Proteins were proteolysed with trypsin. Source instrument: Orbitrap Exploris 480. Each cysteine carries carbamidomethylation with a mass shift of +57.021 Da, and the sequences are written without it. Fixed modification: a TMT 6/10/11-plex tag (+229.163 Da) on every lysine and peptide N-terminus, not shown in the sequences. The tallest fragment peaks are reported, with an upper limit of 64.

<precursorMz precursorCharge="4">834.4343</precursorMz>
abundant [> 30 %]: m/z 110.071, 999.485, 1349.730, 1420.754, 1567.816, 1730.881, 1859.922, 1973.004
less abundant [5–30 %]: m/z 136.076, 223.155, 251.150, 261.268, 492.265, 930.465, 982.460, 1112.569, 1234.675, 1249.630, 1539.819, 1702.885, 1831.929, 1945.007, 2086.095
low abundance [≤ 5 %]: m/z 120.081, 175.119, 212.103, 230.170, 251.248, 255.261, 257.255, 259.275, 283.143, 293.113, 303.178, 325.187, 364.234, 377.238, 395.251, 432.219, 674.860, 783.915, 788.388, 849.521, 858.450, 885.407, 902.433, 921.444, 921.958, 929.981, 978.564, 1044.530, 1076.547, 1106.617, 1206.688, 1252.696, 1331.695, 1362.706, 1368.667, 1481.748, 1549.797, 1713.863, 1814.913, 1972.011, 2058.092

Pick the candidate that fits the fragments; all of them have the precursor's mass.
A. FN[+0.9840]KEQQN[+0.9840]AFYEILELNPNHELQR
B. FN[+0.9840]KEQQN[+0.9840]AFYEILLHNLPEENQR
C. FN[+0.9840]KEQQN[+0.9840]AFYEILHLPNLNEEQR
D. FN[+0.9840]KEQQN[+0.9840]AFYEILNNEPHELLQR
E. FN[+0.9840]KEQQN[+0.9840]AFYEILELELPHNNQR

The answer is C.

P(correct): 90%
Alternatives: FN[+0.9840]KEQQ[+0.9840]NAFYEILHLPNLNEEQR, 5%
Fragment ions for the leading candidate:
- 110.071: Imm-H
- 120.081: Imm-F
- 136.076: Imm-Y
- 175.119: y1
- 212.103: internal PN
- 223.155: internal LH-CO
- 230.170: intact tag
- 251.150: internal LH
- 293.113: internal YE
- 303.178: y2
- 325.187: internal LPN
- 364.234: internal ILH
- 377.238: b1
- 432.219: y3
- 492.265: b2
- 788.388: y6
- 849.521: b3
- 885.407: y7-NH3
- 902.433: y7
- 921.958: b11-NH3^2+
- 930.465: b11^2+
- 978.564: b4
- 982.460: y8-NH3
- 999.485: y8
- 1106.617: b5
- 1112.569: y9
- 1206.688: a6
- 1234.675: b6
- 1249.630: y10
- 1331.695: b7-H2O
- 1362.706: y11
- 1420.754: b8
- 1539.819: a9
- 1549.797: b9-H2O
- 1567.816: b9
- 1702.885: a10
- 1713.863: b10-NH3
- 1730.881: b10
- 1831.929: a11
- 1859.922: b11
- 1945.007: a12
- 1973.004: b12
- 2058.092: a13
- 2086.095: b13